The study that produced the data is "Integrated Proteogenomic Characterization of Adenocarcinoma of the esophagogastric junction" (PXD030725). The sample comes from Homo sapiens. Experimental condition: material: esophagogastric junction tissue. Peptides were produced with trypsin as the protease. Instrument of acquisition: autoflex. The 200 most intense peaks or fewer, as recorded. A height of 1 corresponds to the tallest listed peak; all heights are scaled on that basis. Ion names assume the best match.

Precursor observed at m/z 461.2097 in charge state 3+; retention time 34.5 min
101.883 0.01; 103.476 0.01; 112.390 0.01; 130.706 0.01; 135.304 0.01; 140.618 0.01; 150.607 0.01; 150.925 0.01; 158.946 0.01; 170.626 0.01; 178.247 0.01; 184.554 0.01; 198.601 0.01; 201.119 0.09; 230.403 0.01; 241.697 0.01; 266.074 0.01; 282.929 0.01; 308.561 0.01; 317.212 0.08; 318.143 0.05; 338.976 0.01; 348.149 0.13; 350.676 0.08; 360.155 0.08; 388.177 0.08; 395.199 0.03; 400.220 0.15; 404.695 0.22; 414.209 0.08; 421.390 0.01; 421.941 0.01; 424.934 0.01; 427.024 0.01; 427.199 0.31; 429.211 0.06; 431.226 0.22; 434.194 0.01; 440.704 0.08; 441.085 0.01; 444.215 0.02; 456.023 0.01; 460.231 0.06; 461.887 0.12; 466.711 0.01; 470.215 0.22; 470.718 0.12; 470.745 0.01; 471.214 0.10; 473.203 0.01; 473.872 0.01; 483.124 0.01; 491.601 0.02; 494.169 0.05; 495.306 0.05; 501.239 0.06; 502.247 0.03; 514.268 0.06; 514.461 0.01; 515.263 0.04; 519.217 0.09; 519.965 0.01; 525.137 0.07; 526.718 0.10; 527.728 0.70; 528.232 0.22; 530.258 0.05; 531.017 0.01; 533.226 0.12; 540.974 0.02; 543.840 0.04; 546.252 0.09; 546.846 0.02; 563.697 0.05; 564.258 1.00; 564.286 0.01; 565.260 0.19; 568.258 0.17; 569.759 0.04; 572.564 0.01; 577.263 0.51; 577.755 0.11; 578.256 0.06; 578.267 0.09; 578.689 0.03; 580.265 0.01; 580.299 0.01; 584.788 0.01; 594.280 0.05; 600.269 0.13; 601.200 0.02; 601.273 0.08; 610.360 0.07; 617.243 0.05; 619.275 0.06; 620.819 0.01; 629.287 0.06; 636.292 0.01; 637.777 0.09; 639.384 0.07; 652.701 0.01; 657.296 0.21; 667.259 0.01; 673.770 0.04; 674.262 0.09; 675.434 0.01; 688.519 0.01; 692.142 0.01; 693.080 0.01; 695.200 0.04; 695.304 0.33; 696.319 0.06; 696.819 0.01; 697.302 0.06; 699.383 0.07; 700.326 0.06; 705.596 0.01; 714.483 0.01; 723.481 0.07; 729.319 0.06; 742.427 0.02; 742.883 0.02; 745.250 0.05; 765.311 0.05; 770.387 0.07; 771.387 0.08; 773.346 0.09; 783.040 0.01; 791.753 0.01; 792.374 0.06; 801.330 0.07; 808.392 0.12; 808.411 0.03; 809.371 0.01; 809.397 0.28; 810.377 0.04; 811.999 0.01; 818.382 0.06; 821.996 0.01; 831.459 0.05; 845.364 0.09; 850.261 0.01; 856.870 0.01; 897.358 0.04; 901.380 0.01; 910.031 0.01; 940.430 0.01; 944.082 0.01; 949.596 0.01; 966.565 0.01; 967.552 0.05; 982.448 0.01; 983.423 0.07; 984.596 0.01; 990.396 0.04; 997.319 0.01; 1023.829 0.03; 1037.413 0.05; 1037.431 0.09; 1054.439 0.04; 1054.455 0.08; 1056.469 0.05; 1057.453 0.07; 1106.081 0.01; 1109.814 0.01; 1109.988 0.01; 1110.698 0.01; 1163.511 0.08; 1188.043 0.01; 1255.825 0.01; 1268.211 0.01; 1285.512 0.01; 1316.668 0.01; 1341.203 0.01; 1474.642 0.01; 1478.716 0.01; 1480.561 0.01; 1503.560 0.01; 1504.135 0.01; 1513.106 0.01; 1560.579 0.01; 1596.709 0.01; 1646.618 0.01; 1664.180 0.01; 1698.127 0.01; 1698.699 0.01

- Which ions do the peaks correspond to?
  201.12 a2, 348.15 y5++, 360.16 int(N(deam)ML), 404.70 y6++, 427.20 y3, 470.22 y7++, 470.72 y7++ M+1, 519.22 y8-NH3++, 527.73 y8++, 528.23 y8++ M+1, 546.25 y4-H2O, 564.26 y4, 565.26 y4 M+1, 568.26 y9-H2O++, 577.26 y9++, 695.30 y5, 808.39 y6, 818.38 b7, 1037.43 y8-NH3, 1054.46 y8

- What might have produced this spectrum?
  DIVN(deam)MLMHHDR (0.99)

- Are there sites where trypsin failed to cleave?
  No missed sites.